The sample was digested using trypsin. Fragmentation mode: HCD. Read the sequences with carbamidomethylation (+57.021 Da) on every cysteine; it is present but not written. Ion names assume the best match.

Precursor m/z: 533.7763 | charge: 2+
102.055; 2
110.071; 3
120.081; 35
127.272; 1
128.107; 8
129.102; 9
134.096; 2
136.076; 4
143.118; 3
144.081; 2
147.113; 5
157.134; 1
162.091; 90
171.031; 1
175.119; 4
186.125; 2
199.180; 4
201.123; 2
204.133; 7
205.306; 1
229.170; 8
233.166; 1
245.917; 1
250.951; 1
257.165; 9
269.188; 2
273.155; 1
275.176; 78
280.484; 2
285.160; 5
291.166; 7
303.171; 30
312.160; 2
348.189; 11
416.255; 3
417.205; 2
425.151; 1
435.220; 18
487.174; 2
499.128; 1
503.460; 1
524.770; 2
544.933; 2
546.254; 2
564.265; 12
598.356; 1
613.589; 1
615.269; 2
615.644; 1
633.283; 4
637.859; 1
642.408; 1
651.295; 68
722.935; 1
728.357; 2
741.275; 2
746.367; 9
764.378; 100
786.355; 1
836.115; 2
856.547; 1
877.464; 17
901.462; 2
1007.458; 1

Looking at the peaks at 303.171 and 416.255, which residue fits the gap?
The difference is 113.084, which corresponds to leucine or isoleucine (L/I), residue mass 113.084.

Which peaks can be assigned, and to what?
764.378 y8; 162.091 a1; 275.176 a2; 651.295 y7; 120.081 Imm-F; 303.171 b2; 435.220 y5; 877.464 y9; 564.265 y6; 348.189 y4; 746.367 y8-H2O; 129.102 y1-H2O; 204.133 y2; 291.166 y3; 285.160 b2-H2O; 147.113 y1; 633.283 y7-H2O; 416.255 b3; 201.123 int(LS); 546.254 y6-H2O; 524.770 prec-H2O^2+; 186.125 y2-H2O; 417.205 y5-H2O; 102.055 Imm-E; 273.155 y3-H2O

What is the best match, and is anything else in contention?
[Acetyl]-FLLSESGSGK (prob. 0.99)

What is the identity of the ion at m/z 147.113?
m/z 147.113 corresponds to y1, i.e. the last residue (K), charge 1+.